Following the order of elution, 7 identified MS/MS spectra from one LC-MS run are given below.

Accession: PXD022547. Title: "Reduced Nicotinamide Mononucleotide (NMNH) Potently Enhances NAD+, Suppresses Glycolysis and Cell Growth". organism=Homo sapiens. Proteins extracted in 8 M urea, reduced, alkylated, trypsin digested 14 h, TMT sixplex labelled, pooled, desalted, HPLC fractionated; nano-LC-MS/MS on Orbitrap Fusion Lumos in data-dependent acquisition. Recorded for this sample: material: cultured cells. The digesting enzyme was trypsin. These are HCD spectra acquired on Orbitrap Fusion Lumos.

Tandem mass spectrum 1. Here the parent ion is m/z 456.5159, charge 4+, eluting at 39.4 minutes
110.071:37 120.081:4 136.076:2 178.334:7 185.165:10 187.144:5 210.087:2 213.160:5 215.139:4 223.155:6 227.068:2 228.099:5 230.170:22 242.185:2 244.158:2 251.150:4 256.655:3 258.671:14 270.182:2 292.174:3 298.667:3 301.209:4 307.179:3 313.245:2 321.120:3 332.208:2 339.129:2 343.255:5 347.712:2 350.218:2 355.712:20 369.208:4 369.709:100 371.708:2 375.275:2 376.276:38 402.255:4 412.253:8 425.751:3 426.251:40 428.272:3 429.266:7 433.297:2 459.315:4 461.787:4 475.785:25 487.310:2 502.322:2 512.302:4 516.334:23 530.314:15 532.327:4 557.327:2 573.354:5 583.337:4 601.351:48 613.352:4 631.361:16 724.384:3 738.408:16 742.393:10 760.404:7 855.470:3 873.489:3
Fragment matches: imm(H) 110.071 | int(IV-CO) 185.165 | int(IV) 213.160 | int(HI-CO) 223.155 | cleaved tag 230.170 | int(HI) 251.150 | y3(2+) 258.671 | b1 301.209 | y4-H2O(2+) 307.179 | int(HIV) 350.218 | b5(2+) 369.709 | y1 376.276 | b6(2+) 426.251 | b2 429.266 | y2 459.315 | b7(2+) 475.785 | a3 502.322 | b3-H2O 512.302 | y3 516.334 | b3 530.314 | b8(2+) 532.327 | a4 573.354 | b4-H2O 583.337 | b4 601.351 | y4-H2O 613.352 | y4 631.361 | b12(2+) 724.384 | b5 738.408 | y5-H2O 742.393 | y5 760.404 | y6-H2O 855.470 | y6 873.489
Candidate: [+229.1629]-AQTAHIVLEDGT[-18.0106]K[+229.1629]
Chance of being right: 90%

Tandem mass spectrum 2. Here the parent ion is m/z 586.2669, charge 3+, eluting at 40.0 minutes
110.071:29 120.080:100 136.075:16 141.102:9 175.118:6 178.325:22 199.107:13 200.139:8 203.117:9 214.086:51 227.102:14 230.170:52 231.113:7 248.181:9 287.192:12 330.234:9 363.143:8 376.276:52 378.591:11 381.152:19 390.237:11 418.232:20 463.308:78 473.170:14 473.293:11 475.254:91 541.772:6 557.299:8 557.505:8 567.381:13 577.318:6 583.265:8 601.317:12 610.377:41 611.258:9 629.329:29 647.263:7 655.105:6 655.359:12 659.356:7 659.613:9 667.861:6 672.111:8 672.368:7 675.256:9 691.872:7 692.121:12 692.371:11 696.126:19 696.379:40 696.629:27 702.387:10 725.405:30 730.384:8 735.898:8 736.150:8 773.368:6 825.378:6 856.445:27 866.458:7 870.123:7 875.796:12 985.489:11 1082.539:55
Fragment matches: imm(H) 110.071 | imm(F) 120.080 | cleaved tag 230.170 | b2-CH4SO 231.113 | y1 376.276 | int(DQH) 381.152 | y2 463.308 | int(PEMD) 473.170 | y7(2+) 541.772 | y3 610.377 | b5-CH4SO 611.258 | a5 647.263 | b5 675.256 | y4 725.405 | y5 856.445 | y6 985.489 | y7 1082.539
Candidate: FM[+15.9949]DQHPEMDFSK[+229.1629]
Chance of being right: 99%

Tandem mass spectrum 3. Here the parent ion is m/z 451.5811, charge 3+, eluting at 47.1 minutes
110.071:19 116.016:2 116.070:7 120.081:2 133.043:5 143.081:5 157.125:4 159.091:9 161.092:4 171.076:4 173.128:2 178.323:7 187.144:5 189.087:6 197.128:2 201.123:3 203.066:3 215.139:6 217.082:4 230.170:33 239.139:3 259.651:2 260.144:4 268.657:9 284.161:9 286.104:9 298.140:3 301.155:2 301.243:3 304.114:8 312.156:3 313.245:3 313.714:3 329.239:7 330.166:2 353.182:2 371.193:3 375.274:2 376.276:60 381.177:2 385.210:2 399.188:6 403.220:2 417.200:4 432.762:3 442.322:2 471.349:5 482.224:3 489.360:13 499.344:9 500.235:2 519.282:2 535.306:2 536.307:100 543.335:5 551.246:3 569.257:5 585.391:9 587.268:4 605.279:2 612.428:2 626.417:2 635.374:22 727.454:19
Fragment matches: imm(C(cam)) 133.043 | a2 161.092 | b2-H2O 171.076 | int(SL-CO) 173.128 | int(TL-CO) 187.144 | b2 189.087 | int(TL-H2O) 197.128 | int(SL) 201.123 | int(DS) 203.066 | int(TL) 215.139 | int(TD) 217.082 | cleaved tag 230.170 | y2-NH3(2+) 260.144 | y2(2+) 268.657 | b3-H2O 284.161 | int(TDS-H2O) 286.104 | int(TDS) 304.114 | int(LTD-H2O) 312.156 | int(LTD) 330.166 | y1 376.276 | b4-H2O 385.210 | b4 403.220 | int(LTDS) 417.200 | b5-H2O 500.235 | y2-NH3 519.282 | y2 536.307 | b6-H2O 587.268 | b6 605.279 | y3 635.374
Candidate: STLTDSLVC[+57.0215]K[+229.1629]
Chance of being right: 99%

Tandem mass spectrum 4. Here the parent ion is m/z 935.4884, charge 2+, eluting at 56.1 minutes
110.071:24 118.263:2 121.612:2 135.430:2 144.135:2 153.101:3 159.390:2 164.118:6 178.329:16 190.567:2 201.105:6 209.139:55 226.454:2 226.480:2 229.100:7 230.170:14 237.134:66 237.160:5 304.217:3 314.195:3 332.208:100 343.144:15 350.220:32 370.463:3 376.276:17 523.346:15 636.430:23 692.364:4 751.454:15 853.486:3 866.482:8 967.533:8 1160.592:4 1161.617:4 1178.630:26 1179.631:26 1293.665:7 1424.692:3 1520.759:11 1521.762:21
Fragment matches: imm(H) 110.071 | int(PM-CO) 201.105 | a2 209.139 | int(PM) 229.100 | cleaved tag 230.170 | b2 237.134 | b3-H2O 332.208 | int(PMN) 343.144 | b3 350.220 | y1 376.276 | y2 523.346 | y3 636.430 | b6 692.364 | y4 751.454 | y5 866.482 | y6 967.533 | y8 1178.630 | y8 iso1 1179.631 | y11 1520.759
Candidate: HVIPMNPNTDDLFK[+229.1629]
Chance of being right: 99%

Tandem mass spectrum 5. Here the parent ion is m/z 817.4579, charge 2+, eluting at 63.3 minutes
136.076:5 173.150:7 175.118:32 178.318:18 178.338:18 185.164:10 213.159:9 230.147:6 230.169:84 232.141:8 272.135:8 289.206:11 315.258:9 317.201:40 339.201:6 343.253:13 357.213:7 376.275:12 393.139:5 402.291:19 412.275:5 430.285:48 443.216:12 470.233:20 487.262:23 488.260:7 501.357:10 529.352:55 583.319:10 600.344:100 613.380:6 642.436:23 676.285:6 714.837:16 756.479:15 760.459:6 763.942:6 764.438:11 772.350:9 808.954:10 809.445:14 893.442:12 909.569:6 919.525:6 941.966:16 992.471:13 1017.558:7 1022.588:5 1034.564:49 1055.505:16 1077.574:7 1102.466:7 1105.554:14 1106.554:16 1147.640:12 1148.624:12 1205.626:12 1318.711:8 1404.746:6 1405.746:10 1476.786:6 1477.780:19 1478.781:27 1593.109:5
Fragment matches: imm(Y) 136.076 | y1 175.118 | int(LV-CO) 185.164 | int(LV) 213.159 | cleaved tag 230.169 | y2-NH3 272.135 | a1 289.206 | b1 317.201 | int(NYD) 393.139 | a2 402.291 | b2-H2O 412.275 | b2 430.285 | y4-NH3 470.233 | y4 487.262 | a3 501.357 | b3 529.352 | y5-NH3 583.319 | y5 600.344 | b4 642.436 | b5 756.479 | y8 992.471 | b7 1034.564 | y9 1105.554 | y9 iso1 1106.554 | b8 1147.640
Candidate: [+229.1629]-SLVINYDLPTNR
Chance of being right: 99%
Specificity: one end was not made by the enzyme

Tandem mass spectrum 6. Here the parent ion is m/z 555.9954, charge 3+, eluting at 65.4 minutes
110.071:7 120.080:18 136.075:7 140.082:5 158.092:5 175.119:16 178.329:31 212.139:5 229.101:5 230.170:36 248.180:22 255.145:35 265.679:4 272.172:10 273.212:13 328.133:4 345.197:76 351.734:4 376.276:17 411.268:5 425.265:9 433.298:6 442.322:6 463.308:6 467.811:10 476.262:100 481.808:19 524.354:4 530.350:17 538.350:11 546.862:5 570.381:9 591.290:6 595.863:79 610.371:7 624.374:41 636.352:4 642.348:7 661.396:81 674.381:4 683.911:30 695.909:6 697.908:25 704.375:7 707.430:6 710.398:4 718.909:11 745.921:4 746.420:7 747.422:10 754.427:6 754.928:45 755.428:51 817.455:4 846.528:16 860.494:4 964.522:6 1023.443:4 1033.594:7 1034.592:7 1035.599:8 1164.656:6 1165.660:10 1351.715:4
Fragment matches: imm(F) 120.080 | y1-NH3 158.092 | y1 175.119 | cleaved tag 230.170 | y2-NH3 255.145 | y2 272.172 | b1 345.197 | b2(2+) 351.734 | b3(2+) 425.265 | y4 476.262 | b4(2+) 481.808 | b5(2+) 538.350 | y5 591.290 | b6(2+) 595.863 | b7(2+) 624.374 | y9(2+) 661.396 | b8(2+) 697.908 | y6 704.375 | y7 817.455 | y8 964.522
Candidate: [+229.1629]-N[+0.9840]K[+229.1629]FLIDGFPR
Chance of being right: 99%

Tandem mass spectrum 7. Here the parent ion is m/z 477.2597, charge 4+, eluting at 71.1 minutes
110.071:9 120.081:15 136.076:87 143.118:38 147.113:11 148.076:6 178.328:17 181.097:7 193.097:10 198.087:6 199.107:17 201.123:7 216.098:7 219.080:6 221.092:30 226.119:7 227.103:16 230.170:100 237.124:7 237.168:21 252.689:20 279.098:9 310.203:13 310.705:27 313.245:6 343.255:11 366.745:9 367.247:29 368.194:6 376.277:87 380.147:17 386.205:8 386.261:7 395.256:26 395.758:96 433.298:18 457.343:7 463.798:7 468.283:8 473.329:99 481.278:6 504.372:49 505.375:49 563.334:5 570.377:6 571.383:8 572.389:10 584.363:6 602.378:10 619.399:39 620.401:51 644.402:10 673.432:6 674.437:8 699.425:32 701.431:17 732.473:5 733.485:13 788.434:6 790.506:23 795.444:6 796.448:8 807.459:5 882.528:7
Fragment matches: imm(Y) 136.076 | a2 143.118 | cleaved tag 230.170 | y2(2+) 237.168 | b4-H2O 368.194 | y1 376.277 | int(TYD) 380.147 | b4 386.205 | y2 473.329 | b5-H2O 481.278 | y3-H2O 584.363 | y3 602.378 | y4 699.425
Candidate: GINTLVTYDMVPEPK[+229.1629]
Chance of being right: 90%